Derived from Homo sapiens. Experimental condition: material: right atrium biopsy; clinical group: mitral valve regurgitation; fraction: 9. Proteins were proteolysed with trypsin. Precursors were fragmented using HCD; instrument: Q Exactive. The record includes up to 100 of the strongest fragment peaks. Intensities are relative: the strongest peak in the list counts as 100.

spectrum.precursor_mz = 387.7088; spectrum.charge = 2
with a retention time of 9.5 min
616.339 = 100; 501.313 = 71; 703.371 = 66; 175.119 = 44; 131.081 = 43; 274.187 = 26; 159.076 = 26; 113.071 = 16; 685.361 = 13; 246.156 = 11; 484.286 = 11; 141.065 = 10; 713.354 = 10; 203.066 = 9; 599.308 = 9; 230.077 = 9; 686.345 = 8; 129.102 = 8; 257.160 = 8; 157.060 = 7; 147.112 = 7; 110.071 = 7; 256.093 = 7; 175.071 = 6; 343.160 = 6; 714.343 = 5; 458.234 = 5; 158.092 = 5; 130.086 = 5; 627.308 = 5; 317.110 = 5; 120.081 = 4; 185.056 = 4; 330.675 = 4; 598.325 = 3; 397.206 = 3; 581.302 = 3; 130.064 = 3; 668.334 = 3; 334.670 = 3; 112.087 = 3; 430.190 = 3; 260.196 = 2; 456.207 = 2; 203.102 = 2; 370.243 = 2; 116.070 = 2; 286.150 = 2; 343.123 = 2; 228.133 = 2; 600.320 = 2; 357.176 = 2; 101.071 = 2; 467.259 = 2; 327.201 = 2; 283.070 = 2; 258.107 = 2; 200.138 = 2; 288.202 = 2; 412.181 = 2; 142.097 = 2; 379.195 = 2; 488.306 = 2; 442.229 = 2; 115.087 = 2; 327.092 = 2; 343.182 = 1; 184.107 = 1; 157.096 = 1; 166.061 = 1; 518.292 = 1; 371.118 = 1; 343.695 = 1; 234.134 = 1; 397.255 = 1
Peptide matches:
- ASDNLVR [almost certain]
Modifications: none; Molecular formula: C31H55N11O12; Theoretical neutral mass: 773.4032 Da; Backbone bonds with an ion: 5 of 6; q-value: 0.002; Protein's organism: Homo sapiens; Residues the ladder does not order: N4-L5
Fragment matches: 112.087 -> imm. R-NH3 | 131.081 -> a(2) | 141.065 -> b(2)-H2O | 158.092 -> y(1)-NH3 | 159.076 -> b(2) | 175.071 -> int(SD-CO) | 175.119 -> y(1) | 185.056 -> int(SD-H2O) | 200.138 -> int(NL-CO) | 203.066 -> int(SD) | 228.133 -> int(NL) | 230.077 -> int(DN) | 256.093 -> b(3)-H2O | 257.160 -> y(2)-NH3 | 274.187 -> y(2) | 317.110 -> int(SDN) | 327.201 -> int(NLV) | 343.160 -> int(DNL) | 343.182 -> y(6)-H2O++ | 370.243 -> y(3)-NH3 | 371.118 -> b(4)-NH3 | 379.195 -> parent-NH3++ | 430.190 -> int(SDNL) | 442.229 -> int(DNLV) | 484.286 -> y(4)-NH3 | 501.313 -> y(4) | 598.325 -> y(5)-H2O | 599.308 -> y(5)-NH3 | 616.339 -> y(5) | 685.361 -> y(6)-H2O | 686.345 -> y(6)-NH3 | 703.371 -> y(6)